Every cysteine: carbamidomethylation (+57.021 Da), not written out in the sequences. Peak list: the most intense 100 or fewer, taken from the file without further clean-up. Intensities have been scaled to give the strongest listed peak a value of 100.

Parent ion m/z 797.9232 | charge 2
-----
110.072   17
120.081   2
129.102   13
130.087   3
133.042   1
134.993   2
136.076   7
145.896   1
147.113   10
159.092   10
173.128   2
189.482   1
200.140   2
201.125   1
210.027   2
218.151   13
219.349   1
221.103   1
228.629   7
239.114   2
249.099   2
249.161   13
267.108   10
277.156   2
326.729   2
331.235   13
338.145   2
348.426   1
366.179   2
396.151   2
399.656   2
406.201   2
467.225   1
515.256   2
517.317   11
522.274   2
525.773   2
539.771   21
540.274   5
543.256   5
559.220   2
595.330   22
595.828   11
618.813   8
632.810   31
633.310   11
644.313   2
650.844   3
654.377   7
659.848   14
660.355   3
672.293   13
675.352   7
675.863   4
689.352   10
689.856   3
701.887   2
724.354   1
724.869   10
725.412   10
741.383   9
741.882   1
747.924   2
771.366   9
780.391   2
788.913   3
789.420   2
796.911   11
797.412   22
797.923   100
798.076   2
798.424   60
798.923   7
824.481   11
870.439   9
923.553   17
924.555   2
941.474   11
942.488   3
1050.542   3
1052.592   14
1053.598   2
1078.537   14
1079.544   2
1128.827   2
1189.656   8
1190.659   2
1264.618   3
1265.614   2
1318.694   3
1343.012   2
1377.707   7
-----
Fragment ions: 147.113 -> y1 +K; 218.151 -> y2 +A; 331.235 -> y3 +I; 517.317 -> y4 +W; 654.377 -> y5 +H; 725.412 -> y6 +A; 824.481 -> y7 +V; 923.553 -> y8 +V; 1052.592 -> y9 +E; 1189.656 -> y10 +H; 595.330 -> y10^2+; 1318.694 -> y11 +E; 659.848 -> y11^2+; 741.383 -> y12^2+ +Y; 277.156 -> b2 +LY; 406.201 -> b3 +E; 543.256 -> b4 +H; 672.293 -> b5 +E; 771.366 -> b6 +V; 870.439 -> b7 +V; 941.474 -> b8 +A; 1078.537 -> b9 +H; 539.771 -> b9^2+; 1264.618 -> b10 +W; 632.810 -> b10^2+; 1377.707 -> b11 +I; 689.352 -> b11^2+; 724.869 -> b12^2+ +A; 129.102 -> y1-18; 130.087 -> y1-17; 200.140 -> y2-18; 201.125 -> y2-17; 650.844 -> y11-18^2+; 249.161 -> a2; 1050.542 -> a9; 788.913 -> precursor-18^2+; 797.923 -> precursor^2+; 239.114 -> internal-EH-28; 249.099 -> internal-EH-18; 267.108 -> internal-EH; 366.179 -> internal-HEV; 396.151 -> internal-EHE; 559.220 -> internal-YEHE; 110.072 -> imm. H; 136.076 -> imm. Y; 159.092 -> imm. W; 540.274 -> b9^2+ isotope; 595.828 -> y10^2+ isotope; 633.310 -> b10^2+ isotope; 660.355 -> y11^2+ isotope; 689.856 -> b11^2+ isotope; 741.882 -> y12^2+ isotope; 789.420 -> precursor-18^2+ isotope; 798.424 -> precursor^2+ isotope; 798.923 -> precursor^2+ 2nd isotope; 924.555 -> y8 isotope; 1053.598 -> y9 isotope; 1079.544 -> b9 isotope; 1190.659 -> y10 isotope; 1265.614 -> b10 isotope
Possible peptides:
- LYEHEVVAHWIAK, high, 99%
PTMs: none | Chemical formula: C76H111N19O19 | Precursor error: +0.9 ppm | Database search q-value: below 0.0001 | Taxon: Mus musculus | Precursor neutral mass: 1593.832 Da | Residues whose order the peaks leave open: none

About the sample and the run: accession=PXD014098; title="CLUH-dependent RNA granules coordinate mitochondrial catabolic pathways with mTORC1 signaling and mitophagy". The material is from Mus musculus. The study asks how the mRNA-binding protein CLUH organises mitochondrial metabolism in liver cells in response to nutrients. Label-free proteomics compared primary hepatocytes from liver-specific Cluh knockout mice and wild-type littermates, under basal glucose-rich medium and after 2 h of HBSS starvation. The sample: material: primary hepatocytes; genotype: liver-specific Cluh knockout. Proteins were digested with trypsin. Instrument and fragmentation method: Q Exactive, HCD.